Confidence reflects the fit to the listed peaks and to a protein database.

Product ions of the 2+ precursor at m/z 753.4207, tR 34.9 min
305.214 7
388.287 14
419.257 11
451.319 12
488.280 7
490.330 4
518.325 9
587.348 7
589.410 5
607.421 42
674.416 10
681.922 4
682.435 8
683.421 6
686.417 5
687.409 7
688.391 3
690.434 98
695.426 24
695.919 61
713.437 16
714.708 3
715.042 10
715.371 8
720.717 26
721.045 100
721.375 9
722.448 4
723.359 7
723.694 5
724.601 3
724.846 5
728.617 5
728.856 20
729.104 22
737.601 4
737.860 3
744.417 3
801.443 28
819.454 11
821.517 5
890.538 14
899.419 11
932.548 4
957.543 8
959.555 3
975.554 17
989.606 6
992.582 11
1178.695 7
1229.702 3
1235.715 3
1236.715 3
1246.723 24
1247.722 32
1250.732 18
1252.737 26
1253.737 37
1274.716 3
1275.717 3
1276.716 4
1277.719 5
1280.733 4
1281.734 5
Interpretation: (tmtpro)-NVS(ph)VDRK(tmtpro), probability 0.99
Explained intensity: 20%
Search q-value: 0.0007
Source protein: RNA-binding protein, putative (PF3D7_1004400, Q8IJZ3)
Residues: 141-147
Protein's organism: Plasmodium falciparum
Fragment annotation: 451.319 y1; 607.421 y2; 722.448 y3; 821.517 y4; 419.257 b1; 518.325 b2; 899.419 b5; 589.410 y2-H2O; 890.538 y5-H3PO4; 989.606 y6-H3PO4; 587.348 b3-H3PO4; 686.417 b4-H3PO4; 801.443 b5-H3PO4; 957.543 b6-H3PO4; 490.330 a2; 744.417 p-H2O++; 305.214 tag ion

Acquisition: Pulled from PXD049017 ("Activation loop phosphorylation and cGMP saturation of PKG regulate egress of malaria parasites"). The sample was taken from Plasmodium falciparum 3D7. Sample details: strain: 3D7; material: schizonts; treatment: compound 2 for 2 h then washout for 15 min; extract: phosphopeptides (SMOAC TiO2 and Fe-NTA), high pH reversed-phase fraction; tmt mix: PKG-GFP control, pkg T695A and pkg T695E lines (rapamycin treated), 3 biological x 2 technical replicates; fraction: 4. The protease here was trypsin. Measured on Orbitrap Eclipse (CID).